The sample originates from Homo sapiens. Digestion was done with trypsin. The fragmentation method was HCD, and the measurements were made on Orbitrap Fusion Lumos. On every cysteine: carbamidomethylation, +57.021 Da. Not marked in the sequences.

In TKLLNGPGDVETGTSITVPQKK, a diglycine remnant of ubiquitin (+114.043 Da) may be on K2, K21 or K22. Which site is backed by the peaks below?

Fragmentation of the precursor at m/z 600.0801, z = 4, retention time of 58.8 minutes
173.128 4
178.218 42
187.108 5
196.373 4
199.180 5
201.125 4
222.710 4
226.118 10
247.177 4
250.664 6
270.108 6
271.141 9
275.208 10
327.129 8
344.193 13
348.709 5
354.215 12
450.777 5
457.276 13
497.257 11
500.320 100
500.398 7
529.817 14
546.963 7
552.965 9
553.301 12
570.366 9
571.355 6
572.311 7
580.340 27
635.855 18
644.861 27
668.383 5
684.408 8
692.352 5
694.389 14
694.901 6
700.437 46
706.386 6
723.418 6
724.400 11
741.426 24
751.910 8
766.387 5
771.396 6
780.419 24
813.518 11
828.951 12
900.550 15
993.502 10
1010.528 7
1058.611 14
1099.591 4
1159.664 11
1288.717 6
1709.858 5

K2 is the site: TK(+114.04)LLNGPGDVETGTSITVPQKK. The ions y4 at 500.320, y11 2+ at 580.340 and y6 at 700.437 fit K2 and not K21. Ion(s) y4 at 500.320, y11 2+ at 580.340 and y6 at 700.437: match for K2, no match for K22.

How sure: 0.99
Ions assigned: 173.128 = int(SI-CO) | 201.125 = int(SI) | 226.118 = int(PQ) | 250.664 = y4 2+ | 270.108 = int(PGD) | 275.208 = y2 | 327.129 = int(GPGD) | 344.193 = b2 | 354.215 = int(PQK) | 450.777 = y8 2+ | 457.276 = b3 | 497.257 = b9-NH3 2+ | 500.320 = y4 | 529.817 = y10 2+ | 552.965 = y16 3+ | 553.301 = y16 3+ isotope | 570.366 = b4 | 580.340 = y11 2+ | 635.855 = y12-H2O 2+ | 644.861 = y12 2+ | 684.408 = b5 | 694.389 = y13 2+ | 700.437 = y6 | 723.418 = b6-H2O | 724.400 = b6-NH3 | 741.426 = b6 | 751.910 = y14 2+ | 780.419 = y15 2+ | 813.518 = y7 | 828.951 = y16 2+ | 900.550 = y8 | 993.502 = b9-NH3 | 1010.528 = b9 | 1058.611 = y10 | 1159.664 = y11 | 1288.717 = y12